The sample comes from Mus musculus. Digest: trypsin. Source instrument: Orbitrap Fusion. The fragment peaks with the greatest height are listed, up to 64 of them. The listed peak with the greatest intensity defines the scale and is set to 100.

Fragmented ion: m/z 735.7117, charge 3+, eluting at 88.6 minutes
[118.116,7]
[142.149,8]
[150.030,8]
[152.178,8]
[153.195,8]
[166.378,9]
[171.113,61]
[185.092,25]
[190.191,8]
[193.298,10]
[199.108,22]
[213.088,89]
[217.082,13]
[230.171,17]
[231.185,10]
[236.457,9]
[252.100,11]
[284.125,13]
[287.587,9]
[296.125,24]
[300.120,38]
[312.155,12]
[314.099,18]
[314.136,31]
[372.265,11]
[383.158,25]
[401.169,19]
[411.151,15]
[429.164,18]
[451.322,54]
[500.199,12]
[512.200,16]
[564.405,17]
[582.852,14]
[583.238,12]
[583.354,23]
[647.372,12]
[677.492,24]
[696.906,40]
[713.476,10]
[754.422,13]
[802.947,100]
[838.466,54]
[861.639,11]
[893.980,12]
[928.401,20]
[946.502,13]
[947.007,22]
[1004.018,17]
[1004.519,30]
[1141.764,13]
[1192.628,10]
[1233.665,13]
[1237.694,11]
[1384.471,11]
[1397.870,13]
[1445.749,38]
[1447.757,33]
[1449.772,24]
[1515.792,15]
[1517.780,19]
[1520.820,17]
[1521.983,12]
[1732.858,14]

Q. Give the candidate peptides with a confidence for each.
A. {"TPDSEAPDVESREDLIK[+304.2071]": "99%"}

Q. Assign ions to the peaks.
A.
y1 451.322
y2 564.405
y3 677.492
y7++ 582.852
y8++ 647.372
y9++ 696.906
y10++ 754.422
y11++ 802.947
y12++ 838.466
y14++ 946.502
y15++ 1004.018
b2 199.108
b3 314.136
b4 401.169
y13-H2O++ 893.980
b3-H2O 296.125
b4-H2O 383.158
b5-H2O 512.200
b6-H2O 583.238
a2 171.113
int PD-CO 185.092
int PD 213.088
int SE 217.082
int APD 284.125
int PDS 300.120
int PDV 312.155
int PDSE 429.164
int PDSEA 500.199
y14++ M+1 947.007
y15++ M+1 1004.519